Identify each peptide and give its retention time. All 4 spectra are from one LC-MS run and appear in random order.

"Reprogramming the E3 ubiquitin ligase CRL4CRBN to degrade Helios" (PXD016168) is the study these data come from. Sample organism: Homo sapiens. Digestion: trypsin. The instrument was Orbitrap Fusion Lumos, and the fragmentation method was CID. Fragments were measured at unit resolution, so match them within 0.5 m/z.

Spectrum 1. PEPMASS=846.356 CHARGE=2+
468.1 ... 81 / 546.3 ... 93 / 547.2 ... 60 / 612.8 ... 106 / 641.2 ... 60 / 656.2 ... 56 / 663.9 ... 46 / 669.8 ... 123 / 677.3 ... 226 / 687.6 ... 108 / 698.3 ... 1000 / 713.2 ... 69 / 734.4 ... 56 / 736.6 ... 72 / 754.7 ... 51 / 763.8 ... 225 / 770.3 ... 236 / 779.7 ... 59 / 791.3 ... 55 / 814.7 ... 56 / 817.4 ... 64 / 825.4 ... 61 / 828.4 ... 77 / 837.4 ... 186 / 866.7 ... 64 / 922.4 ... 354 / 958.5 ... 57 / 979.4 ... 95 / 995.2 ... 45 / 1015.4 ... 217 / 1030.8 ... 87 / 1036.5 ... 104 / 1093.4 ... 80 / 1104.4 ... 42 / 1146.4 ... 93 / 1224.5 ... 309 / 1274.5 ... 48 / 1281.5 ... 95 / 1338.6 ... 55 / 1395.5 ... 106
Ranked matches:
#1 (tmt)-GMGAMGGMGGGMGGGMF - confident, 99%
Peak assignments:
468.1 ... 81 <y5> / 546.3 ... 93 <b4> / 547.2 ... 60 <unknown> / 612.8 ... 106 <unknown> / 641.2 ... 60 <unknown> / 656.2 ... 56 <y7> / 663.9 ... 46 <unknown> / 669.8 ... 123 <unknown> / 677.3 ... 226 <b5> / 687.6 ... 108 <unknown> / 698.3 ... 1000 <unknown> / 713.2 ... 69 <y8> / 734.4 ... 56 <b6> / 736.6 ... 72 <unknown> / 754.7 ... 51 <unknown> / 763.8 ... 225 <unknown> / 770.3 ... 236 <y9> / 779.7 ... 59 <unknown> / 791.3 ... 55 <b7> / 814.7 ... 56 <unknown> / 817.4 ... 64 <unknown> / 825.4 ... 61 <unknown> / 828.4 ... 77 <unknown> / 837.4 ... 186 <p-H2O²⁺> / 866.7 ... 64 <unknown> / 922.4 ... 354 <b8> / 958.5 ... 57 <y11> / 979.4 ... 95 <b9> / 995.2 ... 45 <unknown> / 1015.4 ... 217 <y12> / 1030.8 ... 87 <unknown> / 1036.5 ... 104 <b10> / 1093.4 ... 80 <b11> / 1104.4 ... 42 <unknown> / 1146.4 ... 93 <y13> / 1224.5 ... 309 <b12> / 1274.5 ... 48 <y15> / 1281.5 ... 95 <b13> / 1338.6 ... 55 <b14> / 1395.5 ... 106 <b15>
Recorded at 174.9 min

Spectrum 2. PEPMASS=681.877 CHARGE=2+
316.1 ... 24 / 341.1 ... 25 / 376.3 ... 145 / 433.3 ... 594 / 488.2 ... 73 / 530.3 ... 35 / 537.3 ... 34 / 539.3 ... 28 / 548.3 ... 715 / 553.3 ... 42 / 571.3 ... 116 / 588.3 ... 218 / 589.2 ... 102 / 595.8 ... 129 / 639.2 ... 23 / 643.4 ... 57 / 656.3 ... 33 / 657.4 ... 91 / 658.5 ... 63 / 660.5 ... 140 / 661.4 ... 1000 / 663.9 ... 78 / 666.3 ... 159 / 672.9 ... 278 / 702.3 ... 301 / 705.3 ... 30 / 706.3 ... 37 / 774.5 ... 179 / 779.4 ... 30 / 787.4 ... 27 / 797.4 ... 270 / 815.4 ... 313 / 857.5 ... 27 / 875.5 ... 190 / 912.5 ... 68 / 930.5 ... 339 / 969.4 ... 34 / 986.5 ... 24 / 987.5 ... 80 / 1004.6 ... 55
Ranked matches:
#1 ATWETILDGK(tmt) - confident, 99%
Peak assignments:
316.1 ... 24 <unknown> / 341.1 ... 25 <b3-H2O> / 376.3 ... 145 <y1> / 433.3 ... 594 <y2> / 488.2 ... 73 <b4> / 530.3 ... 35 <y3-H2O> / 537.3 ... 34 <unknown> / 539.3 ... 28 <unknown> / 548.3 ... 715 <y3> / 553.3 ... 42 <unknown> / 571.3 ... 116 <b5-H2O> / 588.3 ... 218 <unknown> / 589.2 ... 102 <unknown> / 595.8 ... 129 <y8²⁺> / 639.2 ... 23 <unknown> / 643.4 ... 57 <y4-H2O> / 656.3 ... 33 <unknown> / 657.4 ... 91 <unknown> / 658.5 ... 63 <unknown> / 660.5 ... 140 <unknown> / 661.4 ... 1000 <y4> / 663.9 ... 78 <unknown> / 666.3 ... 159 <unknown> / 672.9 ... 278 <p-H2O²⁺> / 702.3 ... 301 <b6> / 705.3 ... 30 <unknown> / 706.3 ... 37 <unknown> / 774.5 ... 179 <y5> / 779.4 ... 30 <unknown> / 787.4 ... 27 <a7> / 797.4 ... 270 <b7-H2O> / 815.4 ... 313 <b7> / 857.5 ... 27 <y6-H2O> / 875.5 ... 190 <y6> / 912.5 ... 68 <b8-H2O> / 930.5 ... 339 <b8> / 969.4 ... 34 <b9-H2O> / 986.5 ... 24 <y7-H2O> / 987.5 ... 80 <b9> / 1004.6 ... 55 <y7>
Recorded at 120.2 min

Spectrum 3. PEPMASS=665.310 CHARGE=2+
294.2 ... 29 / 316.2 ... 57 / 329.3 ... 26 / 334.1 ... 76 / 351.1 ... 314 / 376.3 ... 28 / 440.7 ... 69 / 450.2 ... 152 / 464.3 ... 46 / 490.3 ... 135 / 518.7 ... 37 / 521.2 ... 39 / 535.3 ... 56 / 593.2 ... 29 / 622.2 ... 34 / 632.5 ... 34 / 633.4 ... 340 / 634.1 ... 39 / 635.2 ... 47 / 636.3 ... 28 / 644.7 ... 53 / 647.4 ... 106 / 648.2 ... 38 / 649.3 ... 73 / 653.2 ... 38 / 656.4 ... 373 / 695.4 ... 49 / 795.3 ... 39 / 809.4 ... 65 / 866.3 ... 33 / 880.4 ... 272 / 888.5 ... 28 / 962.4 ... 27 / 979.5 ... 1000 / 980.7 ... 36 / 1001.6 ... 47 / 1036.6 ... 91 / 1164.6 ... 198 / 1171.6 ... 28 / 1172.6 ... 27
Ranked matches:
#1 (tmt)-YAAC(cam)NAVGQM(ox) - confident, 99%
Peak assignments:
294.2 ... 29 <y2> / 316.2 ... 57 <unknown> / 329.3 ... 26 <unknown> / 334.1 ... 76 <y3-NH3> / 351.1 ... 314 <y3> / 376.3 ... 28 <unknown> / 440.7 ... 69 <unknown> / 450.2 ... 152 <y4> / 464.3 ... 46 <b2> / 490.3 ... 135 <unknown> / 518.7 ... 37 <unknown> / 521.2 ... 39 <y5> / 535.3 ... 56 <b3> / 593.2 ... 29 <unknown> / 622.2 ... 34 <unknown> / 632.5 ... 34 <unknown> / 633.4 ... 340 <unknown> / 634.1 ... 39 <unknown> / 635.2 ... 47 <y6> / 636.3 ... 28 <unknown> / 644.7 ... 53 <unknown> / 647.4 ... 106 <unknown> / 648.2 ... 38 <unknown> / 649.3 ... 73 <unknown> / 653.2 ... 38 <unknown> / 656.4 ... 373 <p-H2O²⁺> / 695.4 ... 49 <b4> / 795.3 ... 39 <y7> / 809.4 ... 65 <b5> / 866.3 ... 33 <y8> / 880.4 ... 272 <b6> / 888.5 ... 28 <unknown> / 962.4 ... 27 <b7-NH3> / 979.5 ... 1000 <b7> / 980.7 ... 36 <b7 13C> / 1001.6 ... 47 <unknown> / 1036.6 ... 91 <b8> / 1164.6 ... 198 <b9> / 1171.6 ... 28 <unknown> / 1172.6 ... 27 <unknown>
Recorded at 25.9 min

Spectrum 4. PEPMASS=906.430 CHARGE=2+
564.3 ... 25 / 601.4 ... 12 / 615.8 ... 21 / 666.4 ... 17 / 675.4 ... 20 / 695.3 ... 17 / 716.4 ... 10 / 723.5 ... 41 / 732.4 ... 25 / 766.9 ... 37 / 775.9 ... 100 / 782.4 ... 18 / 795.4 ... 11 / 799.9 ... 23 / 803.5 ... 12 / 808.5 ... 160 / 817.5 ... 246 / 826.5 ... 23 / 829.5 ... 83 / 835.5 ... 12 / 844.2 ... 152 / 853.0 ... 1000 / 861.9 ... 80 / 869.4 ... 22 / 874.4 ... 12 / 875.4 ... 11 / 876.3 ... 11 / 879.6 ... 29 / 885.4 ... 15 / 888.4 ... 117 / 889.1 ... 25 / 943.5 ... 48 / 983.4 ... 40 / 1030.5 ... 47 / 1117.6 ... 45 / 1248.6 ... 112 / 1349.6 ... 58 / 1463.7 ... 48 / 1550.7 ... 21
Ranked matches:
#1 (tmt)-LEEDINSSMTNSTAA - confident, 99%
Peak assignments:
564.3 ... 25 <y6> / 601.4 ... 12 <b3> / 615.8 ... 21 <unknown> / 666.4 ... 17 <unknown> / 675.4 ... 20 <unknown> / 695.3 ... 17 <unknown> / 716.4 ... 10 <b4> / 723.5 ... 41 <unknown> / 732.4 ... 25 <unknown> / 766.9 ... 37 <unknown> / 775.9 ... 100 <unknown> / 782.4 ... 18 <unknown> / 795.4 ... 11 <unknown> / 799.9 ... 23 <unknown> / 803.5 ... 12 <unknown> / 808.5 ... 160 <unknown> / 817.5 ... 246 <unknown> / 826.5 ... 23 <unknown> / 829.5 ... 83 <b5> / 835.5 ... 12 <unknown> / 844.2 ... 152 <unknown> / 853.0 ... 1000 <unknown> / 861.9 ... 80 <unknown> / 869.4 ... 22 <y9> / 874.4 ... 12 <unknown> / 875.4 ... 11 <unknown> / 876.3 ... 11 <unknown> / 879.6 ... 29 <unknown> / 885.4 ... 15 <unknown> / 888.4 ... 117 <unknown> / 889.1 ... 25 <unknown> / 943.5 ... 48 <b6> / 983.4 ... 40 <y10> / 1030.5 ... 47 <b7> / 1117.6 ... 45 <b8> / 1248.6 ... 112 <b9> / 1349.6 ... 58 <b10> / 1463.7 ... 48 <b11> / 1550.7 ... 21 <b12>
Recorded at 83.4 min